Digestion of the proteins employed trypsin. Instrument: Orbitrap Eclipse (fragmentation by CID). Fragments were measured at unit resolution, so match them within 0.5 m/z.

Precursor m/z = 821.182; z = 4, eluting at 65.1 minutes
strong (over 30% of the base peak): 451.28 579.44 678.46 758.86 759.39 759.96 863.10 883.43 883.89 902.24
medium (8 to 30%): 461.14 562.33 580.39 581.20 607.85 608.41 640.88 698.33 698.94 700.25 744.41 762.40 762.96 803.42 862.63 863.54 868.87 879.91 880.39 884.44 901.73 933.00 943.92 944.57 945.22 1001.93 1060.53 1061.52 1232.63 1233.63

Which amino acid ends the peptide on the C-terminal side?
K = lysine.

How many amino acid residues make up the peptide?
The peptide is 25 residues long.

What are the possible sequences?
[TMTpro]-NPVESTQTAGQVLEQDPTSSTEVQK[TMTpro] [99%]

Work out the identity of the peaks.
451.28 [y1] | 579.44 [y2] | 678.46 [y3] | 640.88 [y9++] | 698.33 [y10++] | 762.40 [y11++] | 883.43 [y13++] | 933.00 [y14++] | 744.41 [b4] | 1060.53 [b7] | 1232.63 [b9] | 758.86 [b12++] | 879.91 [b14++] | 943.92 [b15++] | 562.33 [y2-NH3] | 803.42 [a5] | 580.39 [y2 M+1] | 1061.52 [b7 M+1] | 1233.63 [b9 M+1]

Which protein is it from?
non-specific serine/threonine protein kinase (KY5_4098c, A0A291QC80), residues 472 to 496.

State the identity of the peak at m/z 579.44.
For m/z 579.44, the assignment is y2: the last 2 residues (QK), charge 1+.

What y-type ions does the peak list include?
y1, y2, y3, y9, y10, y11, y13 and y14.